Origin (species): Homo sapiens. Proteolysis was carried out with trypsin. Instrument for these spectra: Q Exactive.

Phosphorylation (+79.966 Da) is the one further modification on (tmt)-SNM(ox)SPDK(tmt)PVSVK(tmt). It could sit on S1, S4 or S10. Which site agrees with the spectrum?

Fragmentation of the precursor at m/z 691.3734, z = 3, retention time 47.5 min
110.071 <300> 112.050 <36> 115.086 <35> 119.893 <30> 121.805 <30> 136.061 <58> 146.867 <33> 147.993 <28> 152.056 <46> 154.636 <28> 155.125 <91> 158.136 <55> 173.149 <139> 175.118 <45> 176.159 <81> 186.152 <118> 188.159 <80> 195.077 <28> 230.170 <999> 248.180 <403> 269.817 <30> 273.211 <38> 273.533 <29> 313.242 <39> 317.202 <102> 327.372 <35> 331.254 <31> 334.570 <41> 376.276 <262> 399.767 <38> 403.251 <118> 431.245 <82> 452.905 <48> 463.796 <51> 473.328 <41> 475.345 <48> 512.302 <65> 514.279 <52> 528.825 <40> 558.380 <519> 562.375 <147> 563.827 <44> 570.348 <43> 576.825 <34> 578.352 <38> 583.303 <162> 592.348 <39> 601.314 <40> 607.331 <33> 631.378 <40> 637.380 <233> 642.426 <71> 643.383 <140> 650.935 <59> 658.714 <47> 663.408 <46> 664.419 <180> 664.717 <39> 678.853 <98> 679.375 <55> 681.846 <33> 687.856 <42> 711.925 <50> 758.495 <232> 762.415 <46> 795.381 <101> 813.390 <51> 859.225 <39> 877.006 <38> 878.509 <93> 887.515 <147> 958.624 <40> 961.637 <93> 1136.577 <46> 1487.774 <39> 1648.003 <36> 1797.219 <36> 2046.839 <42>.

b1 at 317.202 and b2 at 431.245 can be matched with the modification on S4, but not with it on S1. The evidence from y6++ at 558.380, y8++ at 664.419 and y5 at 758.495 fits S4 and not S10. Result: site S4, (tmt)-SNM(ox)S(ph)PDK(tmt)PVSVK(tmt).

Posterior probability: 0.99
Peak annotations:
376.276 y1
475.345 y2
562.375 y3
758.495 y5
558.380 y6++
664.419 y8++
317.202 b1
431.245 b2
514.279 b3-CH4SO
403.251 a2
658.714 prec-H3PO4+++
570.348 internal PDK(tmt)
230.170 intact tag